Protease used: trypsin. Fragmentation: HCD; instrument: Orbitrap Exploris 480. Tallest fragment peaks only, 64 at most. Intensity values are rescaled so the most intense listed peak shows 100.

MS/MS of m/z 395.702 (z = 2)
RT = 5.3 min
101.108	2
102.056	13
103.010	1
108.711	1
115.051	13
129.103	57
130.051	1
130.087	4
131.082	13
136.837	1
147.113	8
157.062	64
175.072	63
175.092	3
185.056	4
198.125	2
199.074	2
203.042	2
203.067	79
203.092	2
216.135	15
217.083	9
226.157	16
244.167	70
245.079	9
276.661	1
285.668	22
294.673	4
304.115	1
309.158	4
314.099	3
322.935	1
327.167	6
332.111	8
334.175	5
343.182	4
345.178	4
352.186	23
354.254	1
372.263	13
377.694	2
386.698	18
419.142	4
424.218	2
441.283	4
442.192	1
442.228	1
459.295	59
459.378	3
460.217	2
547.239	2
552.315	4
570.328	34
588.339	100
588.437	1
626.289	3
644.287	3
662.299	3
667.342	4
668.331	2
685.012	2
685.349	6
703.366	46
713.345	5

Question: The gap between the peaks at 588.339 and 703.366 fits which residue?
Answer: The gap comes to 115.027. The residue that fits is aspartate (D), residue mass 115.027.

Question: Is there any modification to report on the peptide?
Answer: The answer is no.

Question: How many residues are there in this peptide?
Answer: It contains 7 residues.

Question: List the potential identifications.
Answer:
#1 SDESKPK, probability 99%

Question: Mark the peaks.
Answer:
147.11  y1
244.17  y2
372.26  y3
459.30  y4
588.34  y5
294.67  y5 2+
703.37  y6
352.19  y6 2+
203.07  b2
332.11  b3
419.14  b4
547.24  b5
644.29  b6
129.10  y1-H2O
130.09  y1-NH3
226.16  y2-H2O
354.25  y3-H2O
441.28  y4-H2O
570.33  y5-H2O
285.67  y5-H2O 2+
685.35  y6-H2O
343.18  y6-H2O 2+
185.06  b2-H2O
314.10  b3-H2O
175.07  a2
304.12  a3
386.70  prec-H2O 2+
198.13  int. SK-H2O
199.07  int. ES-H2O
216.14  int. SK
217.08  int. ES
245.08  int. DE
327.17  int. ESK-H2O
345.18  int. ESK
101.11  K immonium
102.06  E immonium

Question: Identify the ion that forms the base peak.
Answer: m/z 588.339 is identified as y5, representing the last 5 residues (ESKPK), charge 1+.

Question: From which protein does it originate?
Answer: Hsp20/alpha crystallin family protein (C3Y92_04345, A0A4V0YQJ4, Solidesulfovibrio carbinolicus), residues 124 to 130.

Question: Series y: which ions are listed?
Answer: y1, y2, y3, y4, y5 and y6.